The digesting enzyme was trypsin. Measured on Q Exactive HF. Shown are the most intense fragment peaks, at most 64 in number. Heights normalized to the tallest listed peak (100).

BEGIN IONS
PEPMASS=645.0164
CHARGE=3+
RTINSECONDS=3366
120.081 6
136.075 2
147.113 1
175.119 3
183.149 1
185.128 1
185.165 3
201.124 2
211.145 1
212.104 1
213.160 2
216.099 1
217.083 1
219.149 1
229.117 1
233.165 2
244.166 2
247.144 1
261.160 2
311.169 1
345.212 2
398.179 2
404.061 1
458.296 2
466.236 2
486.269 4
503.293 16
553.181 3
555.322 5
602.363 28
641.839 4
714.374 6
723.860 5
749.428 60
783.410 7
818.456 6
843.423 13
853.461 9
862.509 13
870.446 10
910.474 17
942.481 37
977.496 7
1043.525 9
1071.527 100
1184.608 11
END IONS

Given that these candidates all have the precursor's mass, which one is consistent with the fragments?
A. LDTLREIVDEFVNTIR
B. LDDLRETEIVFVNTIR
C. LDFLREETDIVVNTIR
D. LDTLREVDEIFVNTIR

D; LDTLREVDEIFVNTIR.

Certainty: high, 98%
Explained peaks:
175.119  y1
503.293  y4
602.363  y5
749.428  y6
862.509  y7
910.474  y15++
229.117  b2
942.481  b8
1071.527  b9
1184.608  b10
486.269  y4-NH3
201.124  a2
216.099  int NT
217.083  int DT
219.149  int FV-CO
233.165  int IF-CO
247.144  int FV
261.160  int IF
120.081  imm F